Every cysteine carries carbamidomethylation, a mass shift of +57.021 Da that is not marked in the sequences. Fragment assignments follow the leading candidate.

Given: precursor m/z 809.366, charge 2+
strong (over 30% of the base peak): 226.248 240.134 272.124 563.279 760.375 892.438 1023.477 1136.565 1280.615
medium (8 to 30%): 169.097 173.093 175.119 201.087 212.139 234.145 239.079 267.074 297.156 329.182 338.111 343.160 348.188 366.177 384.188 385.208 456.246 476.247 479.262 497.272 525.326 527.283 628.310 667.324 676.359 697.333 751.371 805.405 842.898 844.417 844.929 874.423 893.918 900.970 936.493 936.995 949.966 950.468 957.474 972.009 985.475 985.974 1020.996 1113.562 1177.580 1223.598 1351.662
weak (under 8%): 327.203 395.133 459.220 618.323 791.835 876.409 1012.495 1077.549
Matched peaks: y3 at 348.188 | y4 at 476.247 | y5 at 563.279 | y6 at 676.359 | y7 at 805.405 | y8 at 892.438 | y9 at 1023.477 | y10 at 1136.565 | y11 at 1223.598 | y12 at 1280.615 | y13 at 1351.662 | b2 at 267.074 | b3 at 338.111 | b4 at 395.133 | y4-NH3 at 459.220 | y8-H2O at 874.423 | y13-H2O^2 at 667.324 | b2-H3PO4 at 169.097 | b3-H3PO4 at 240.134 | b4-H3PO4 at 297.156 | b5-H3PO4 at 384.188 | b6-H3PO4 at 497.272 | b7-H3PO4 at 628.310 | b10-H3PO4 at 957.474 | a2 at 239.079 | parent-H3PO4^2 at 760.375 | int(LSQ) at 329.182
Top candidate: S(+79.97)VAGSLMSELSQSNK - 0.98
PTMs: phosphorylation on S1
Chemical formula: C62H109N18O28PS
Cleavages seen: 11 of 14
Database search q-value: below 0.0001
Neutral mass: 1616.717 Da
Order not fixed by the main ion series: S1-V2, S13-K15

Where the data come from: The sample was taken from Arabidopsis thaliana. The sample: strain: Col-0; genotype: wild type; material: root; treatment: abscisic acid (ABA); dose: 50 µM; time: 0 min; extract: phosphopeptide enrichment (HAMMOC). Proteolysis was carried out with trypsin. MS/MS on Q Exactive, fragmentation by HCD.